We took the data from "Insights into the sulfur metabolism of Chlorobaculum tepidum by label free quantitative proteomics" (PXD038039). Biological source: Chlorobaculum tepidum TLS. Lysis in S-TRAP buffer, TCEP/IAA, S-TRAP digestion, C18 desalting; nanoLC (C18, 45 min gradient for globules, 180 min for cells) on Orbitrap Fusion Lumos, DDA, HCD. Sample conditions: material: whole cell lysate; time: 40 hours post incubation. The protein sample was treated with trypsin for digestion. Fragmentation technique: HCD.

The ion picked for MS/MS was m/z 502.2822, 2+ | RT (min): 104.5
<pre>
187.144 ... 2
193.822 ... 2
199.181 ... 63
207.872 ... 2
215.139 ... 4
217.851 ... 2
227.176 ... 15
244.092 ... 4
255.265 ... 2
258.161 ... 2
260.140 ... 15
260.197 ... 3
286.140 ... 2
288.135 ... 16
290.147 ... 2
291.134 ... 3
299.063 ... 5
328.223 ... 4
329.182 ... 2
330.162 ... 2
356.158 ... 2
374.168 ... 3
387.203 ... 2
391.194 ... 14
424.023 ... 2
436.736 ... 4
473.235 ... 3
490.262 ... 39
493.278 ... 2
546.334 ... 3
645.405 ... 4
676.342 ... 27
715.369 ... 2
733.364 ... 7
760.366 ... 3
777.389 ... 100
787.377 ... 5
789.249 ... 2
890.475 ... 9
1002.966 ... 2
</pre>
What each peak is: 290.147 is y2 +DR | 391.194 is y3 +T | 490.262 is y4 +V | 676.342 is y5 +W | 777.389 is y6 +T | 890.475 is y7 +I | 227.176 is b2 +LI | 328.223 is b3 +T | 374.168 is y3-NH3 | 473.235 is y4-NH3 | 330.162 is y5-NH3^2 | 760.366 is y6-NH3 | 436.736 is y7-H2O^2 | 199.181 is a2 | 493.278 is parent-H2O^2 | 187.144 is internal IT-CO | 215.139 is internal IT | 260.140 is internal TW-CO | 288.135 is internal TW | 387.203 is internal TWV
Candidate sequences:
* LITWVTDR [99%]
Mods: none
Mass error: +0.0 ppm
Intensity explained: 85%
Cleavages seen: 6 of 7
Protein match: dTDP-glucose 4,6-dehydratase (rfbB, Q8KFL8)
Protein positions: 279-286